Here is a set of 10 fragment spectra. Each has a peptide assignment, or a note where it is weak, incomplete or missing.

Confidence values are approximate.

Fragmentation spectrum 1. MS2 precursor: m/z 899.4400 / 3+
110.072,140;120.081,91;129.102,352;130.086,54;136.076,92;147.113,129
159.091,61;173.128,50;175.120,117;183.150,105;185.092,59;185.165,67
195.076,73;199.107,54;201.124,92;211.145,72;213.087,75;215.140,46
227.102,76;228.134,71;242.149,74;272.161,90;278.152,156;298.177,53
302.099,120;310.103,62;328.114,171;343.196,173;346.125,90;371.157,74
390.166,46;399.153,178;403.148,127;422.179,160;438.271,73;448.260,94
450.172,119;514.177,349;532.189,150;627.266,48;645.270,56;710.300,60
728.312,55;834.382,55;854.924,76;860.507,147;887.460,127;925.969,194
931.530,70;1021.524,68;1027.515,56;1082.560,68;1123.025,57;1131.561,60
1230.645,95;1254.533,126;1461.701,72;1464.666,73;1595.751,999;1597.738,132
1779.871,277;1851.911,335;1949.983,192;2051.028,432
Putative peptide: ETDADITVAALPMDEERATAFGLMK at M+1 (0.90)
Protein match: Glucose-1-phosphate adenylyltransferase (LOC100832788, I1I399)
Organism: Brachypodium distachyon
Peaks accounted for:
110.072,140 <?>;120.081,91 <F immonium>;129.102,352 <y1-H2O>;130.086,54 <y1-NH3>;136.076,92 <?>;147.113,129 <y1>
159.091,61 <?>;173.128,50 <internal TV-CO>;175.120,117 <?>;183.150,105 <internal LP-CO>;185.092,59 <?>;185.165,67 <?>
195.076,73 <?>;199.107,54 <?>;201.124,92 <internal TV>;211.145,72 <internal LP>;213.087,75 <b2-H2O>;215.140,46 <internal IT>
227.102,76 <?>;228.134,71 <?>;242.149,74 <internal VAA>;272.161,90 <internal TVA>;278.152,156 <y2>;298.177,53 <?>
302.099,120 <internal DAD>;310.103,62 <?>;328.114,171 <b3-H2O>;343.196,173 <internal TVAA>;346.125,90 <b3>;371.157,74 <?>
390.166,46 <?>;399.153,178 <b4-H2O>;403.148,127 <internal TDAD>;422.179,160 <?>;438.271,73 <?>;448.260,94 <y4>
450.172,119 <?>;514.177,349 <b5-H2O>;532.189,150 <b5>;627.266,48 <b6-H2O>;645.270,56 <b6>;710.300,60 <?>
728.312,55 <b7-H2O>;834.382,55 <?>;854.924,76 <y15(2+)>;860.507,147 <?>;887.460,127 <?>;925.969,194 <y17(2+)>
931.530,70 <?>;1021.524,68 <?>;1027.515,56 <?>;1082.560,68 <y20(2+)>;1123.025,57 <?>;1131.561,60 <y21-NH3(2+)>
1230.645,95 <?>;1254.533,126 <?>;1461.701,72 <?>;1464.666,73 <?>;1595.751,999 <y14>;1597.738,132 <?>
1779.871,277 <y16>;1851.911,335 <?>;1949.983,192 <y18>;2051.028,432 <y19>

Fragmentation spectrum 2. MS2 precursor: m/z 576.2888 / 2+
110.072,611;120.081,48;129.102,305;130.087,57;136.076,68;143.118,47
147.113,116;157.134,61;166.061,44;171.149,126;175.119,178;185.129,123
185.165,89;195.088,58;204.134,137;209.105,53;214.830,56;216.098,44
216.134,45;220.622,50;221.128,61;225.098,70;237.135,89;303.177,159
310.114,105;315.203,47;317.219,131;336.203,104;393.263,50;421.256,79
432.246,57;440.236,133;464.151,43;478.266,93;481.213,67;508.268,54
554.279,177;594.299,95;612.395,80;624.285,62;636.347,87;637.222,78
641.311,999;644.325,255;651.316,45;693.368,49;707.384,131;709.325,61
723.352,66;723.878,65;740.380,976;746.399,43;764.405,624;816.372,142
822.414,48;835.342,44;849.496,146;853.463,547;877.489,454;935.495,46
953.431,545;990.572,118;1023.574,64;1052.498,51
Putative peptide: VVHGDPDDLGK (0.99)
Precursor error: +1.0 ppm
Protein match: Superoxide dismutase [Cu-Zn] (LOC100840092, I1GRB8)
Organism: Brachypodium distachyon
Peaks accounted for:
110.072,611 <H immonium>;120.081,48 <?>;129.102,305 <y1-H2O>;130.087,57 <y1-NH3>;136.076,68 <?>;143.118,47 <?>
147.113,116 <y1>;157.134,61 <?>;166.061,44 <?>;171.149,126 <a2>;175.119,178 <?>;185.129,123 <?>
185.165,89 <?>;195.088,58 <?>;204.134,137 <y2>;209.105,53 <?>;214.830,56 <?>;216.098,44 <?>
216.134,45 <?>;220.622,50 <?>;221.128,61 <?>;225.098,70 <?>;237.135,89 <?>;303.177,159 <?>
310.114,105 <internal HGD>;315.203,47 <?>;317.219,131 <y3>;336.203,104 <b3>;393.263,50 <?>;421.256,79 <?>
432.246,57 <y4>;440.236,133 <?>;464.151,43 <?>;478.266,93 <?>;481.213,67 <?>;508.268,54 <?>
554.279,177 <?>;594.299,95 <?>;612.395,80 <?>;624.285,62 <?>;636.347,87 <?>;637.222,78 <?>
641.311,999 <?>;644.325,255 <y6>;651.316,45 <?>;693.368,49 <?>;707.384,131 <?>;709.325,61 <?>
723.352,66 <?>;723.878,65 <?>;740.380,976 <?>;746.399,43 <?>;764.405,624 <?>;816.372,142 <y8>
822.414,48 <?>;835.342,44 <?>;849.496,146 <?>;853.463,547 <?>;877.489,454 <?>;935.495,46 <?>
953.431,545 <y9>;990.572,118 <?>;1023.574,64 <?>;1052.498,51 <y10>

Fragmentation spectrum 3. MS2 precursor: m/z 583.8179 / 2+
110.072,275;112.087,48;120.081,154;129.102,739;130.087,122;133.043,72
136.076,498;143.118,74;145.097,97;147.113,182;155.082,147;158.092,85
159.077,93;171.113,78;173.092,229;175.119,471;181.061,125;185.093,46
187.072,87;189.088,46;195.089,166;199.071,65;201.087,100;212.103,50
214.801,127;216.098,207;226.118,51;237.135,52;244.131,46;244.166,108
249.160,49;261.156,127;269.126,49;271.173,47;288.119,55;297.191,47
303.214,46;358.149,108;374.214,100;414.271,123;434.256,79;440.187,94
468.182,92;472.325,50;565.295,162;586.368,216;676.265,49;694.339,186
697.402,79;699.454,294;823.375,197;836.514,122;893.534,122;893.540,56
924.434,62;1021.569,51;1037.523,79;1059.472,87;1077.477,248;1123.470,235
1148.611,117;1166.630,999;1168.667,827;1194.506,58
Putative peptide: SGEGHLNALLR (0.99)
Precursor error: +0.8 ppm
Protein match: Aminopeptidase (LOC100827486, I1HYR8)
Organism: Brachypodium distachyon
Peaks accounted for:
110.072,275 <H immonium>;112.087,48 <R-NH3 immonium>;120.081,154 <?>;129.102,739 <?>;130.087,122 <?>;133.043,72 <?>
136.076,498 <?>;143.118,74 <?>;145.097,97 <?>;147.113,182 <?>;155.082,147 <?>;158.092,85 <y1-NH3>
159.077,93 <?>;171.113,78 <?>;173.092,229 <?>;175.119,471 <y1>;181.061,125 <?>;185.093,46 <?>
187.072,87 <?>;189.088,46 <?>;195.089,166 <?>;199.071,65 <?>;201.087,100 <?>;212.103,50 <?>
214.801,127 <?>;216.098,207 <?>;226.118,51 <?>;237.135,52 <?>;244.131,46 <?>;244.166,108 <?>
249.160,49 <?>;261.156,127 <?>;269.126,49 <?>;271.173,47 <?>;288.119,55 <?>;297.191,47 <?>
303.214,46 <?>;358.149,108 <?>;374.214,100 <?>;414.271,123 <?>;434.256,79 <?>;440.187,94 <a5>
468.182,92 <b5>;472.325,50 <y4>;565.295,162 <?>;586.368,216 <y5>;676.265,49 <?>;694.339,186 <?>
697.402,79 <?>;699.454,294 <y6>;823.375,197 <?>;836.514,122 <y7>;893.534,122 <y8>;893.540,56 <?>
924.434,62 <?>;1021.569,51 <?>;1037.523,79 <?>;1059.472,87 <?>;1077.477,248 <?>;1123.470,235 <?>
1148.611,117 <?>;1166.630,999 <precursor>;1168.667,827 <?>;1194.506,58 <?>

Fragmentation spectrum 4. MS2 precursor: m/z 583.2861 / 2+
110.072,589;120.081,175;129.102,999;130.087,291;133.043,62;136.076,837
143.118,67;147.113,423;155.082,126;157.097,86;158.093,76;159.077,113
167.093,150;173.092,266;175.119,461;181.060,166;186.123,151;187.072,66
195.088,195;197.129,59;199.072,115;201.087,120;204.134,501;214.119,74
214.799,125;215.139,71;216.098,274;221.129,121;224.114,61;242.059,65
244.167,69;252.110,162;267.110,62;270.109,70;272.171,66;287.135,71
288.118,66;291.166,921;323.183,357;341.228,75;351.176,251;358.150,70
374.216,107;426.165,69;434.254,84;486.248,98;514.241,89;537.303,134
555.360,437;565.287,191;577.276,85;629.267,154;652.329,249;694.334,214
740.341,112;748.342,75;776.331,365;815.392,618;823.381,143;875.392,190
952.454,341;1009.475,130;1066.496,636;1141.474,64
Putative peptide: VGGHYDFVSGK (0.99)
Precursor error: +1.1 ppm
Protein match: Carbonic anhydrase (LOC100834303, A0A0Q3GCH7)
Organism: Brachypodium distachyon
Peaks accounted for:
110.072,589 <H immonium>;120.081,175 <F immonium>;129.102,999 <a2>;130.087,291 <y1-NH3>;133.043,62 <?>;136.076,837 <Y immonium>
143.118,67 <?>;147.113,423 <y1>;155.082,126 <?>;157.097,86 <b2>;158.093,76 <?>;159.077,113 <?>
167.093,150 <internal GH-CO>;173.092,266 <?>;175.119,461 <?>;181.060,166 <?>;186.123,151 <a3>;187.072,66 <?>
195.088,195 <internal GH>;197.129,59 <?>;199.072,115 <?>;201.087,120 <?>;204.134,501 <y2>;214.119,74 <b3>
214.799,125 <?>;215.139,71 <?>;216.098,274 <?>;221.129,121 <?>;224.114,61 <?>;242.059,65 <?>
244.167,69 <?>;252.110,162 <internal GGH>;267.110,62 <?>;270.109,70 <?>;272.171,66 <?>;287.135,71 <?>
288.118,66 <?>;291.166,921 <y3>;323.183,357 <a4>;341.228,75 <?>;351.176,251 <b4>;358.150,70 <internal GHY>
374.216,107 <?>;426.165,69 <internal YDF>;434.254,84 <?>;486.248,98 <a5>;514.241,89 <b5>;537.303,134 <y5>
555.360,437 <?>;565.287,191 <?>;577.276,85 <?>;629.267,154 <b6>;652.329,249 <y6>;694.334,214 <?>
740.341,112 <?>;748.342,75 <a7>;776.331,365 <b7>;815.392,618 <y7>;823.381,143 <?>;875.392,190 <?>
952.454,341 <y8>;1009.475,130 <y9>;1066.496,636 <y10>;1141.474,64 <?>

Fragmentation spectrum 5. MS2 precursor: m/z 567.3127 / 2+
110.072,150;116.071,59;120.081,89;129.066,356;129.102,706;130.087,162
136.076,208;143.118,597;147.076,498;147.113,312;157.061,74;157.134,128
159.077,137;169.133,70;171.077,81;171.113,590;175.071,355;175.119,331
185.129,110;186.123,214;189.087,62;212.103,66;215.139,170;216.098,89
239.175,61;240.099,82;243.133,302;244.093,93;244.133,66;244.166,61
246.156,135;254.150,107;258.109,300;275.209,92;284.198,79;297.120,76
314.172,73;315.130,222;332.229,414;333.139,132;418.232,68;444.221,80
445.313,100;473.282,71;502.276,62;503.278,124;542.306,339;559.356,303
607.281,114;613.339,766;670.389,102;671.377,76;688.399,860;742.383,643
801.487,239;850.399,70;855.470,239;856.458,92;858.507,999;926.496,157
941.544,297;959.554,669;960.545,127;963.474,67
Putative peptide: SSTGIENIGKK (0.99)
Precursor error: +1.8 ppm
Protein match: Ribulose bisphosphate carboxylase/oxygenase activase, chloroplastic (LOC100836073, I1IJ15)
Organism: Brachypodium distachyon
Peaks accounted for:
110.072,150 <?>;116.071,59 <?>;120.081,89 <?>;129.066,356 <?>;129.102,706 <y1-H2O>;130.087,162 <y1-NH3>
136.076,208 <?>;143.118,597 <internal GI-CO>;147.076,498 <a2>;147.113,312 <y1>;157.061,74 <b2-H2O>;157.134,128 <?>
159.077,137 <internal TG>;169.133,70 <?>;171.077,81 <internal ST-H2O>;171.113,590 <internal GI>;175.071,355 <b2>;175.119,331 <?>
185.129,110 <?>;186.123,214 <internal GK>;189.087,62 <internal ST>;212.103,66 <?>;215.139,170 <internal IE-CO>;216.098,89 <internal EN-CO>
239.175,61 <?>;240.099,82 <?>;243.133,302 <internal IE>;244.093,93 <internal EN>;244.133,66 <?>;244.166,61 <?>
246.156,135 <?>;254.150,107 <?>;258.109,300 <b3-H2O>;275.209,92 <y2>;284.198,79 <?>;297.120,76 <?>
314.172,73 <?>;315.130,222 <b4-H2O>;332.229,414 <y3>;333.139,132 <b4>;418.232,68 <?>;444.221,80 <?>
445.313,100 <y4>;473.282,71 <?>;502.276,62 <?>;503.278,124 <?>;542.306,339 <?>;559.356,303 <y5>
607.281,114 <?>;613.339,766 <?>;670.389,102 <y6-H2O>;671.377,76 <y6-NH3>;688.399,860 <y6>;742.383,643 <?>
801.487,239 <y7>;850.399,70 <?>;855.470,239 <?>;856.458,92 <?>;858.507,999 <y8>;926.496,157 <?>
941.544,297 <y9-H2O>;959.554,669 <y9>;960.545,127 <?>;963.474,67 <?>

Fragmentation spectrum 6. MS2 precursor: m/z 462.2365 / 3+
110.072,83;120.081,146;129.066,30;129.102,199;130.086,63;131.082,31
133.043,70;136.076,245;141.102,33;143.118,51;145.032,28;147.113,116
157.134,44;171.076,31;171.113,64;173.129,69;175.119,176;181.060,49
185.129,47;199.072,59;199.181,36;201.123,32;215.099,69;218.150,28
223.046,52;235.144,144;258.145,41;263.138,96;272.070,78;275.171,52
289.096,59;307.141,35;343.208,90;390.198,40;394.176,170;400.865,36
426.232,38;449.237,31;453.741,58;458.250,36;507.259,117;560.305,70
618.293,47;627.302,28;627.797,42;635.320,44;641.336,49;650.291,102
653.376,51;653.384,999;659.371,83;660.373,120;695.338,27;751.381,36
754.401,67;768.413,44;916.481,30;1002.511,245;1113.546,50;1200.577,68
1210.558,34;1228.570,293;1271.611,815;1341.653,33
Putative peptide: IAS(-18.01)ESFDGPRPAR (0.45); alternatively IASE(-18.01)SFDGPRPAR (0.35); alternatively IASES(-18.01)FDGPRPAR (0.05)
Positional isomers that this scan does not fully resolve.
Protein match: Uncharacterized protein (LOC100827723, I1IQE0)
Organism: Brachypodium distachyon
Peaks accounted for, assuming the first:
110.072,83 <?>;120.081,146 <F immonium>;129.066,30 <?>;129.102,199 <?>;130.086,63 <?>;131.082,31 <?>
133.043,70 <?>;136.076,245 <?>;141.102,33 <?>;143.118,51 <?>;145.032,28 <?>;147.113,116 <?>
157.134,44 <a2>;171.076,31 <internal S(-18.01)E-CO>;171.113,64 <?>;173.129,69 <?>;175.119,176 <y1>;181.060,49 <internal S(-18.01)E-H2O>
185.129,47 <b2>;199.072,59 <internal S(-18.01)E>;199.181,36 <?>;201.123,32 <?>;215.099,69 <?>;218.150,28 <?>
223.046,52 <?>;235.144,144 <?>;258.145,41 <?>;263.138,96 <?>;272.070,78 <?>;275.171,52 <?>
289.096,59 <?>;307.141,35 <?>;343.208,90 <y3>;390.198,40 <?>;394.176,170 <?>;400.865,36 <y11(3+)>
426.232,38 <?>;449.237,31 <y8-H2O(2+)>;453.741,58 <?>;458.250,36 <?>;507.259,117 <?>;560.305,70 <?>
618.293,47 <?>;627.302,28 <y12-H2O(2+)>;627.797,42 <y12-NH3(2+)>;635.320,44 <?>;641.336,49 <?>;650.291,102 <?>
653.376,51 <?>;653.384,999 <y6>;659.371,83 <?>;660.373,120 <?>;695.338,27 <?>;751.381,36 <y7-NH3>
754.401,67 <?>;768.413,44 <y7>;916.481,30 <?>;1002.511,245 <y9>;1113.546,50 <y10-H2O>;1200.577,68 <y11>
1210.558,34 <?>;1228.570,293 <?>;1271.611,815 <y12>;1341.653,33 <?>

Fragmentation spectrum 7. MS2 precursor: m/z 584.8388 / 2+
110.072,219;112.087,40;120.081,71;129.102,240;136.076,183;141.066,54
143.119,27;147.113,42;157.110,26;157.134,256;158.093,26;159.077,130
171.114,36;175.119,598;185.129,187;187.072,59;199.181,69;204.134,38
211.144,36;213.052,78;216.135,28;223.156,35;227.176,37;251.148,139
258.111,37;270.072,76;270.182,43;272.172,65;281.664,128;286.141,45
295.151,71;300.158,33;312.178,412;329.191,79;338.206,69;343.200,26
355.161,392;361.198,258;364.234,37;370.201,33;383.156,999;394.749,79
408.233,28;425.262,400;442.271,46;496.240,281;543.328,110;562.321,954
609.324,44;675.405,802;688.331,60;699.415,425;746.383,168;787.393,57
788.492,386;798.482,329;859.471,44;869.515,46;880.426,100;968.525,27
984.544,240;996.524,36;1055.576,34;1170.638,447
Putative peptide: LAN(+0.98)AVGVTLGPR (0.99)
Precursor error: +1.6 ppm
Protein match: RuBisCO large subunit-binding protein subunit alpha, chloroplastic (LOC100846575, I1IW31)
Organism: Brachypodium distachyon
Peaks accounted for:
110.072,219 <?>;112.087,40 <R-NH3 immonium>;120.081,71 <?>;129.102,240 <?>;136.076,183 <?>;141.066,54 <?>
143.119,27 <?>;147.113,42 <?>;157.110,26 <y1-H2O>;157.134,256 <a2>;158.093,26 <y1-NH3>;159.077,130 <?>
171.114,36 <?>;175.119,598 <y1>;185.129,187 <b2>;187.072,59 <?>;199.181,69 <?>;204.134,38 <?>
211.144,36 <?>;213.052,78 <?>;216.135,28 <?>;223.156,35 <?>;227.176,37 <?>;251.148,139 <?>
258.111,37 <?>;270.072,76 <?>;270.182,43 <?>;272.172,65 <y2>;281.664,128 <?>;286.141,45 <internal N(+0.98)AV>
295.151,71 <?>;300.158,33 <b3>;312.178,412 <?>;329.191,79 <y3>;338.206,69 <?>;343.200,26 <?>
355.161,392 <?>;361.198,258 <?>;364.234,37 <?>;370.201,33 <?>;383.156,999 <?>;394.749,79 <?>
408.233,28 <?>;425.262,400 <?>;442.271,46 <y4>;496.240,281 <?>;543.328,110 <y5>;562.321,954 <?>
609.324,44 <b7-NH3>;675.405,802 <?>;688.331,60 <?>;699.415,425 <y7>;746.383,168 <?>;787.393,57 <?>
788.492,386 <?>;798.482,329 <y8>;859.471,44 <?>;869.515,46 <y9>;880.426,100 <?>;968.525,27 <?>
984.544,240 <y10>;996.524,36 <?>;1055.576,34 <y11>;1170.638,447 <?>

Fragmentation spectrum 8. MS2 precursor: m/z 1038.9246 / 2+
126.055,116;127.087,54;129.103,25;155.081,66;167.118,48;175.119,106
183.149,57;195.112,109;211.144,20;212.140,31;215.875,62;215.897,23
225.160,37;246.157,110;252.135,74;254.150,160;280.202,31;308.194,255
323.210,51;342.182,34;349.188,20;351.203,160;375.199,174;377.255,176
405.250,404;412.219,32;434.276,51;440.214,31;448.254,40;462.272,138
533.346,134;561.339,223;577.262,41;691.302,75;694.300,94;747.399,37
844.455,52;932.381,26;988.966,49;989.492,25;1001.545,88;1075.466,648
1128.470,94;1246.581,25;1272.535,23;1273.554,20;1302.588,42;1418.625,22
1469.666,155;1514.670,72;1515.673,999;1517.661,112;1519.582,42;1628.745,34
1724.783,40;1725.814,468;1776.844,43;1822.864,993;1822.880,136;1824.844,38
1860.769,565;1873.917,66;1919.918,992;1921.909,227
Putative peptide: TDPPFSC(+57.02)GSPSSYPFC(+57.02)DR (0.45)
Peaks accounted for:
126.055,116 <?>;127.087,54 <?>;129.103,25 <?>;155.081,66 <?>;167.118,48 <?>;175.119,106 <y1>
183.149,57 <?>;195.112,109 <?>;211.144,20 <?>;212.140,31 <?>;215.875,62 <?>;215.897,23 <?>
225.160,37 <?>;246.157,110 <?>;252.135,74 <?>;254.150,160 <?>;280.202,31 <?>;308.194,255 <?>
323.210,51 <?>;342.182,34 <?>;349.188,20 <?>;351.203,160 <?>;375.199,174 <?>;377.255,176 <?>
405.250,404 <?>;412.219,32 <?>;434.276,51 <?>;440.214,31 <?>;448.254,40 <?>;462.272,138 <?>
533.346,134 <?>;561.339,223 <?>;577.262,41 <?>;691.302,75 <?>;694.300,94 <y5>;747.399,37 <?>
844.455,52 <?>;932.381,26 <?>;988.966,49 <?>;989.492,25 <?>;1001.545,88 <?>;1075.466,648 <?>
1128.470,94 <y9>;1246.581,25 <?>;1272.535,23 <y11>;1273.554,20 <?>;1302.588,42 <?>;1418.625,22 <?>
1469.666,155 <?>;1514.670,72 <?>;1515.673,999 <?>;1517.661,112 <?>;1519.582,42 <y13>;1628.745,34 <?>
1724.783,40 <?>;1725.814,468 <?>;1776.844,43 <?>;1822.864,993 <?>;1822.880,136 <?>;1824.844,38 <?>
1860.769,565 <y16>;1873.917,66 <?>;1919.918,992 <?>;1921.909,227 <?>

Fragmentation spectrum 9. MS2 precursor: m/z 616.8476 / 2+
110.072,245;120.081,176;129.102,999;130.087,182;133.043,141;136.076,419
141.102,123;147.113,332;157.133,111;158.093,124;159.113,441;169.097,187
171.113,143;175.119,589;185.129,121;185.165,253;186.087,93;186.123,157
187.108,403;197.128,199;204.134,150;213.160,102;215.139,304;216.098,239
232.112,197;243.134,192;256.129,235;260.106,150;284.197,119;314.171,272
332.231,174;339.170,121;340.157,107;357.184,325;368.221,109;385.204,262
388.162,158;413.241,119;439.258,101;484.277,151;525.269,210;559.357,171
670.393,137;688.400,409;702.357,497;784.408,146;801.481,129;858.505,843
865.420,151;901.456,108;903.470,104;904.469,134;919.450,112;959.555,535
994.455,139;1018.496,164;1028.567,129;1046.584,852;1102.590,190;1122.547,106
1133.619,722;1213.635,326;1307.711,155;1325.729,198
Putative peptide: VSSTGIENIGKK (0.98)
Precursor error: +2.8 ppm
Protein match: Ribulose bisphosphate carboxylase/oxygenase activase, chloroplastic (LOC100836073, I1IJ15)
Organism: Brachypodium distachyon
Peaks accounted for:
110.072,245 <?>;120.081,176 <?>;129.102,999 <y1-H2O>;130.087,182 <y1-NH3>;133.043,141 <?>;136.076,419 <?>
141.102,123 <?>;147.113,332 <y1>;157.133,111 <?>;158.093,124 <?>;159.113,441 <a2>;169.097,187 <b2-H2O>
171.113,143 <internal GI>;175.119,589 <?>;185.129,121 <?>;185.165,253 <?>;186.087,93 <?>;186.123,157 <internal GK>
187.108,403 <b2>;197.128,199 <?>;204.134,150 <?>;213.160,102 <?>;215.139,304 <internal IE-CO>;216.098,239 <?>
232.112,197 <?>;243.134,192 <internal IE>;256.129,235 <b3-H2O>;260.106,150 <?>;284.197,119 <?>;314.171,272 <?>
332.231,174 <y3>;339.170,121 <?>;340.157,107 <?>;357.184,325 <?>;368.221,109 <?>;385.204,262 <?>
388.162,158 <?>;413.241,119 <?>;439.258,101 <?>;484.277,151 <?>;525.269,210 <?>;559.357,171 <y5>
670.393,137 <y6-H2O>;688.400,409 <y6>;702.357,497 <?>;784.408,146 <?>;801.481,129 <y7>;858.505,843 <y8>
865.420,151 <?>;901.456,108 <b9>;903.470,104 <?>;904.469,134 <?>;919.450,112 <?>;959.555,535 <y9>
994.455,139 <?>;1018.496,164 <?>;1028.567,129 <y10-H2O>;1046.584,852 <y10>;1102.590,190 <?>;1122.547,106 <?>
1133.619,722 <y11>;1213.635,326 <?>;1307.711,155 <?>;1325.729,198 <?>

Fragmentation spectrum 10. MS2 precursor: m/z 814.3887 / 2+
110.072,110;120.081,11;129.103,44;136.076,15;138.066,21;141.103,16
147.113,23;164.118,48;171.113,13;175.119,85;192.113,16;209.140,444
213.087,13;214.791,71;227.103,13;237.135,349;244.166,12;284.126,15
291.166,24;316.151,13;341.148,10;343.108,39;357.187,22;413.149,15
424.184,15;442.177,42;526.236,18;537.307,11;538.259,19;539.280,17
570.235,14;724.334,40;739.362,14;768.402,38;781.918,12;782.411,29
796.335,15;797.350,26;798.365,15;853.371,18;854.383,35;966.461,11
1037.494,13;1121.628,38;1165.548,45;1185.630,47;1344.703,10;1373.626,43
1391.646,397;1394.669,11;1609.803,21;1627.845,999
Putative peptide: HVPEGAALEADW(+3.99)NSK (0.85)
Precursor error: -0.6 ppm
Protein match: transketolase (LOC100837200, I1H1V5)
Organism: Brachypodium distachyon
Peaks accounted for:
110.072,110 <H immonium>;120.081,11 <?>;129.103,44 <y1-H2O>;136.076,15 <?>;138.066,21 <?>;141.103,16 <?>
147.113,23 <y1>;164.118,48 <?>;171.113,13 <?>;175.119,85 <?>;192.113,16 <?>;209.140,444 <a2>
213.087,13 <?>;214.791,71 <?>;227.103,13 <internal PE>;237.135,349 <b2>;244.166,12 <?>;284.126,15 <internal PEG>
291.166,24 <?>;316.151,13 <?>;341.148,10 <?>;343.108,39 <?>;357.187,22 <?>;413.149,15 <?>
424.184,15 <?>;442.177,42 <?>;526.236,18 <?>;537.307,11 <?>;538.259,19 <y4>;539.280,17 <internal PEGAAL>
570.235,14 <?>;724.334,40 <y6>;739.362,14 <?>;768.402,38 <?>;781.918,12 <?>;782.411,29 <?>
796.335,15 <?>;797.350,26 <?>;798.365,15 <?>;853.371,18 <y7>;854.383,35 <?>;966.461,11 <y8>
1037.494,13 <y9>;1121.628,38 <?>;1165.548,45 <y11>;1185.630,47 <?>;1344.703,10 <?>;1373.626,43 <y13-H2O>
1391.646,397 <y13>;1394.669,11 <?>;1609.803,21 <?>;1627.845,999 <?>

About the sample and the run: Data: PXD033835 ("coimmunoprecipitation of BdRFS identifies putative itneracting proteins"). Derived from Brachypodium distachyon. Digest: trypsin. The instrument used was Q Exactive HF. Charge deconvolution was applied to those fragments whose charge was readable.